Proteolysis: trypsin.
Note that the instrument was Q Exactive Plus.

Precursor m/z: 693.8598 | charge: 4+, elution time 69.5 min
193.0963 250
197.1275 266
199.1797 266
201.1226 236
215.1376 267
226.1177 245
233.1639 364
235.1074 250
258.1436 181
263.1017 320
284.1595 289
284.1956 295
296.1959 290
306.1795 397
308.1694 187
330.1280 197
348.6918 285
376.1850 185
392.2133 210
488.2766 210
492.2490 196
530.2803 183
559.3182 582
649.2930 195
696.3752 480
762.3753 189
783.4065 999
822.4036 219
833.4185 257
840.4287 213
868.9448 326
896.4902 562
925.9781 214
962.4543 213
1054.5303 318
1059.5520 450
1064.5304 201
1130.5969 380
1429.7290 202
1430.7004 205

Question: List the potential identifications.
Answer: LGLFDVDYLGHLNNAAYLSHAELAR
ID confidence: very strong, 99%

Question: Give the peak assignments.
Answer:
201.12,int(LS)
235.11,int(AY)
263.10,int(FD)
284.20,b3
308.17,int(LGH)
330.13,int(DVD)
348.69,y6++
376.19,int(LFD)
488.28,y4
530.28,y9++
559.32,y5
696.38,y6
762.38,b21+++
783.41,y7
840.43,y15++
868.94,y16++
896.49,y8
1059.55,y9
1064.53,y19++
1130.60,y10
1429.73,y13

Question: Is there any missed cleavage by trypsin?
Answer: No missed cleavages.